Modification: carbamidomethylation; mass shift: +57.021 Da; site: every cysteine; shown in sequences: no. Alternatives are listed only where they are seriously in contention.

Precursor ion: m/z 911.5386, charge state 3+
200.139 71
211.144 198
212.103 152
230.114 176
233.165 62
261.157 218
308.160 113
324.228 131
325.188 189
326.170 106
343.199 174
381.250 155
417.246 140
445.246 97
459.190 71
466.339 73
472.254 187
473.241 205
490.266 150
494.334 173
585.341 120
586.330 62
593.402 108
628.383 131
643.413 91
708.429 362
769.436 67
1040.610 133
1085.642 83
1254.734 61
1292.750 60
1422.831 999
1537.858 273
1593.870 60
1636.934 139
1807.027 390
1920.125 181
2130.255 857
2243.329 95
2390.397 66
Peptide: QTIFLPLIGLVDPATLKPGDLIGVNK
Probability: 99%
Molecular formula: C128H214N30O35 | Calculated monoisotopic mass: 2731.5888 Da | Mass error: +1.9 ppm | Share of listed intensity explained: 84% | Bonds covered: 14 of 25 | Protein's organism: Verticillium dahliae | Residues the ladder does not order: Q1-T2, P6-L7, G9-L10, P13-A14, T15-L16, K17-D20, G23-V24, N25-K26
Assigned peaks: y14 1422.831; y21 2130.255; y18 1807.027; y15 1537.858; y2 261.157; b4-NH3 473.241; int(LP) 211.144; b3-H2O 325.188; b4-H2O 472.254; y19 1920.125; b2 230.114; b3 343.199; int(PLIGL) 494.334; int(PLIG) 381.250; b2-H2O 212.103; b4 490.266; y4 417.246; y16 1636.934; y10 1040.610; int(LPL) 324.228; b5-H2O 585.341; int(PLIGLV) 593.402; b3-NH3 326.170; y22 2243.329; y6 643.413; y15++ 769.436; y23 2390.397; b5-NH3 586.330; y12 1254.734; b12-H2O 1292.750

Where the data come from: The sample is from Verticillium dahliae JR2. Mycelia grown 2 days in simulated xylem medium in light; GFP-trap pull-down; chloroform-methanol extraction; trypsin digestion with RapiGest; StageTip cleanup; LC-MS/MS on Q Exactive HF (HCD); MaxQuant/Perseus label-free analysis. Digestion enzyme: trypsin. The mass spectrometer used for acquisition was Q Exactive HF. Where isotope peaks gave a fragment's charge, it was converted to its singly charged m/z.